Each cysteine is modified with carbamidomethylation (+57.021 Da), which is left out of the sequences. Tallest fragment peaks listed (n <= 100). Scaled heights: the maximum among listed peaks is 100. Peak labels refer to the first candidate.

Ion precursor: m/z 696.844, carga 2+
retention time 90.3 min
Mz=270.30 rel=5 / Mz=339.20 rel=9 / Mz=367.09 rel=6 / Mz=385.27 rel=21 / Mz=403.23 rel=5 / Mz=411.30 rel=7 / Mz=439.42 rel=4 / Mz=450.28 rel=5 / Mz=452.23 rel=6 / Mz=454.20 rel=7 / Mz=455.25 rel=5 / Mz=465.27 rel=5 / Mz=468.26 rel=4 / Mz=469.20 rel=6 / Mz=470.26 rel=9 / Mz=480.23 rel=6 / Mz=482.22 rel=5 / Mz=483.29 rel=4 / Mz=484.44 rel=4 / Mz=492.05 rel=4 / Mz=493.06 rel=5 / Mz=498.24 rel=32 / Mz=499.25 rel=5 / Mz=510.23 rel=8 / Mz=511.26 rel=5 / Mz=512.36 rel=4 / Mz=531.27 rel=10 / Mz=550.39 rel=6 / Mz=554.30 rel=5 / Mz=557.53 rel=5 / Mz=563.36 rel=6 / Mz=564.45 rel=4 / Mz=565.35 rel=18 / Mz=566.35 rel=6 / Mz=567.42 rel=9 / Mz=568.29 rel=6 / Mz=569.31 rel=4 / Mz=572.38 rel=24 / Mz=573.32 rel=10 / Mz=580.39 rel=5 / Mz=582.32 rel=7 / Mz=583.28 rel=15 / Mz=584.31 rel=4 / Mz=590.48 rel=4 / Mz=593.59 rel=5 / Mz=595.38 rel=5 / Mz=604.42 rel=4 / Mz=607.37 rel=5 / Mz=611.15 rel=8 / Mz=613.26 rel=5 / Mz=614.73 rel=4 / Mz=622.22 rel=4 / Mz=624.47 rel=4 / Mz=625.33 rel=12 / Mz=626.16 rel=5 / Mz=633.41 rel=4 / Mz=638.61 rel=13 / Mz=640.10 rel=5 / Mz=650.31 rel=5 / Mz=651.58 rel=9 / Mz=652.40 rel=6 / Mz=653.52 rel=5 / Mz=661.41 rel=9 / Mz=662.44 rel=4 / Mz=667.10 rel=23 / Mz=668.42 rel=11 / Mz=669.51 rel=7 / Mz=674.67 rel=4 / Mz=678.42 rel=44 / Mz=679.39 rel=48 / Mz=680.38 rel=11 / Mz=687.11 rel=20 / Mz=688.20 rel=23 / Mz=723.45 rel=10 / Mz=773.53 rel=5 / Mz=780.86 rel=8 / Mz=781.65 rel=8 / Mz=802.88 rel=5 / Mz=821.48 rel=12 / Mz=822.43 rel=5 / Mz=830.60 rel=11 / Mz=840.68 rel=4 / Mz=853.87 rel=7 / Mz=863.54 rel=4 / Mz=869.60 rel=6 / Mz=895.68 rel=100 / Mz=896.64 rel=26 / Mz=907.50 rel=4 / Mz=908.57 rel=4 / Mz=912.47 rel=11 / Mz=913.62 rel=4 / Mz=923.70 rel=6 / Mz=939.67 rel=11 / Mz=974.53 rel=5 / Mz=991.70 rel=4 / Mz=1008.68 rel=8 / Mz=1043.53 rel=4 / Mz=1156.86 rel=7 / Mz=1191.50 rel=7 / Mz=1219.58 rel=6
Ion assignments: b3 (270.30), b4 (385.27), a5 (470.26), b5 (498.24), b5 isotope (499.25), y7 (678.42), precursor-H2O^2+ (688.20), y9 (895.68), y9 isotope (896.64), b10-H2O (912.47), b10-H2O isotope (913.62), y10 (1008.68), b11 (1043.53)
Peptide: VVADLGCGTGILSM
Confidence in the match: 0.25
Other possibilities: none
Measured neutral mass: 1391.673 Da

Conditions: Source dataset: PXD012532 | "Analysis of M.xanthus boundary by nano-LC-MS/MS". Taxon: Myxococcus xanthus DK 1622. Experimental condition: strain: DK1622; material: colony cells from interaction zone; medium: CTT agar (1.5%); pairing: wild type with wild type (non-boundary); genotype: wild type. Digestion enzyme: trypsin. The spectra come from LTQ Orbitrap Velos, and fragmentation was by CID. Fragment masses are of low resolution, good to about 0.5 m/z.